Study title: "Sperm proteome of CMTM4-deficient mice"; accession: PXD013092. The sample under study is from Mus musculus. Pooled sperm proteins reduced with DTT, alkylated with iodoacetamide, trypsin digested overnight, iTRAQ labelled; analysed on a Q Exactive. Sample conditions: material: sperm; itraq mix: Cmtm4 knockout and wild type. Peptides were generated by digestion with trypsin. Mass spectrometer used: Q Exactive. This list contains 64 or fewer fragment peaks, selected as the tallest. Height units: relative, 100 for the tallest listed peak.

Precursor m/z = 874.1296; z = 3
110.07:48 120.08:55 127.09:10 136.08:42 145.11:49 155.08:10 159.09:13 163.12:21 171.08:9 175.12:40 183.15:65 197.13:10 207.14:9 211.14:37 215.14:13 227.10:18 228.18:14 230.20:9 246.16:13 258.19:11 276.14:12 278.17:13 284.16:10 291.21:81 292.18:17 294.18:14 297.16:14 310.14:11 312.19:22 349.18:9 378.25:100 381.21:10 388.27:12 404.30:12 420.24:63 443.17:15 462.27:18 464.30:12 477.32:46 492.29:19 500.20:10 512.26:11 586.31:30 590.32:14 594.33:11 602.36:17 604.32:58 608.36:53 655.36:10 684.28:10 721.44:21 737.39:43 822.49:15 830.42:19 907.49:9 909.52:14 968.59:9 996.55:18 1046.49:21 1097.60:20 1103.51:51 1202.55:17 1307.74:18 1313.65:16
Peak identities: [(120.08, "imm. F"), (127.09, "internal-GP-CO"), (145.11, "cleaved tag"), (155.08, "internal-GP"), (183.15, "internal-PL-CO"), (197.13, "internal-LT-H2O"), (211.14, "internal-PL"), (215.14, "internal-LT"), (227.10, "internal-PE"), (291.21, "y1"), (292.18, "b1"), (294.18, "internal-PLT-H2O"), (312.19, "internal-PLT"), (378.25, "y2"), (420.24, "b2"), (443.17, "internal-PETD"), (477.32, "y3"), (500.20, "internal-PETDG"), (586.31, "b4-H2O"), (604.32, "b4"), (608.36, "y4"), (721.44, "y5"), (822.49, "y6"), (830.42, "b6"), (909.52, "y7"), (996.55, "y8"), (1046.49, "b8"), (1097.60, "y9"), (1103.51, "b9"), (1307.74, "y11"), (1313.65, "b11")]
Rank 1: [iTRAQ4plex]-FQPSPETDGPLPLTSSTLMVSK[iTRAQ4plex] 0.99
PTMs: an iTRAQ 4-plex tag on the N-terminus and an iTRAQ 4-plex tag on K22 | Molecular formula: C111[13C]6H190N26[15N]2O37S | Calculated mass: 2619.3709 Da | Matched intensity: 65% | Cleavages seen: 16 of 21 | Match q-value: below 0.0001 | Stretches of unproven order: P3-S4, P5-E6, T7-D8, P10-L11, P12-L13